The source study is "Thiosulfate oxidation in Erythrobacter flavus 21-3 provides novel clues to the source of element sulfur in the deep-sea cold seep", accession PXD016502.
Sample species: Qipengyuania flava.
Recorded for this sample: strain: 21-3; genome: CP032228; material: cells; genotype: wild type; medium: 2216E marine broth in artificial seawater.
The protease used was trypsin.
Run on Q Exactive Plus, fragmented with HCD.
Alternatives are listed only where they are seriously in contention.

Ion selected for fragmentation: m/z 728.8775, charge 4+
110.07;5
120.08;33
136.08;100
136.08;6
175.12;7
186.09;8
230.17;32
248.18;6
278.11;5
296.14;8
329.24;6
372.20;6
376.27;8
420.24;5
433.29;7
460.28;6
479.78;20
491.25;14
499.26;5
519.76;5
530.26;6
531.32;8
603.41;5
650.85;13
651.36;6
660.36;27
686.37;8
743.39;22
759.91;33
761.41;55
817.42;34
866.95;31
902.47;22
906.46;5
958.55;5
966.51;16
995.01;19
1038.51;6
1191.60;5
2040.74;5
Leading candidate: (+229.16)-VMAETYGGAAVDFANIDK(+229.16)APEER
Probability: 99%
PTMs: a TMT 6/10/11-plex tag on the N-terminus and a TMT 6/10/11-plex tag on K18
Molecular formula: C122[13C]8H204N30[15N]2O41S
Mass error: +0.6 ppm
Explained intensity: 85%
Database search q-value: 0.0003
Protein's organism: Qipengyuania flava
Observed mass: 2911.481 Da
Stretches of unproven order: N15-D17, K18-A19, P20-E22
What each peak is: 120.08 [imm(F)], 136.08 [imm(Y)], 175.12 [y1], 186.09 [AN internal], 230.17 [tag ion], 278.11 [YGG internal], 329.24 [b1], 460.28 [b2], 479.78 [y6^2+], 530.26 [y4], 531.32 [b3], 650.85 [y9^2+], 660.36 [b4], 686.37 [y10^2+], 743.39 [b5-H2O], 759.91 [y11^2+], 761.41 [b5], 817.42 [y12^2+], 866.95 [y13^2+], 902.47 [y14^2+], 906.46 [b6-H2O], 958.55 [y6], 966.51 [y16^2+], 995.01 [y17^2+], 1038.51 [b8], 1191.60 [y20^2+]